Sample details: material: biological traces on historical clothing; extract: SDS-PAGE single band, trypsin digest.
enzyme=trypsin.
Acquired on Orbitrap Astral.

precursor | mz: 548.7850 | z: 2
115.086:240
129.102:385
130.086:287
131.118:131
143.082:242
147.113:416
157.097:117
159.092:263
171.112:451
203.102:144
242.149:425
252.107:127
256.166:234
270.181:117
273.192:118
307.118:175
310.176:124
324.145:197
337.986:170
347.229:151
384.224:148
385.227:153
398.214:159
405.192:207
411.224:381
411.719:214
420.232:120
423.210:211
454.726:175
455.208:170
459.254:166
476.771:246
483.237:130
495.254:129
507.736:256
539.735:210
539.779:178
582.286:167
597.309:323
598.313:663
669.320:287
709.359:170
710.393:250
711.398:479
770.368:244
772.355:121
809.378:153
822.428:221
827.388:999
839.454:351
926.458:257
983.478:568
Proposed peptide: IGVGTSSGQYK, 0.99
Modifications: none
Elemental formula: C47H77N13O17
Monoisotopic mass: 1095.5560 Da
Backbone bonds with an ion: 9 of 10
Neutral mass: 1095.555 Da
Residues whose order the peaks leave open: G8-Q9
Explained peaks:
115.086:240 unassigned
129.102:385 y1-H2O
130.086:287 y1-NH3
131.118:131 unassigned
143.082:242 unassigned
147.113:416 y1
157.097:117 unassigned
159.092:263 unassigned
171.112:451 b2
203.102:144 unassigned
242.149:425 unassigned
252.107:127 unassigned
256.166:234 unassigned
270.181:117 b3
273.192:118 unassigned
307.118:175 unassigned
310.176:124 y2
324.145:197 unassigned
337.986:170 unassigned
347.229:151 unassigned
384.224:148 unassigned
385.227:153 unassigned
398.214:159 unassigned
405.192:207 y8-H2O++
411.224:381 unassigned
411.719:214 unassigned
420.232:120 unassigned
423.210:211 unassigned
454.726:175 y9-H2O++
455.208:170 unassigned
459.254:166 unassigned
476.771:246 unassigned
483.237:130 y10-H2O++
495.254:129 y4
507.736:256 unassigned
539.735:210 unassigned
539.779:178 precursor-H2O++
582.286:167 y5
597.309:323 unassigned
598.313:663 unassigned
669.320:287 y6
709.359:170 unassigned
710.393:250 unassigned
711.398:479 unassigned
770.368:244 y7
772.355:121 unassigned
809.378:153 y8-H2O
822.428:221 unassigned
827.388:999 y8
839.454:351 unassigned
926.458:257 y9
983.478:568 y10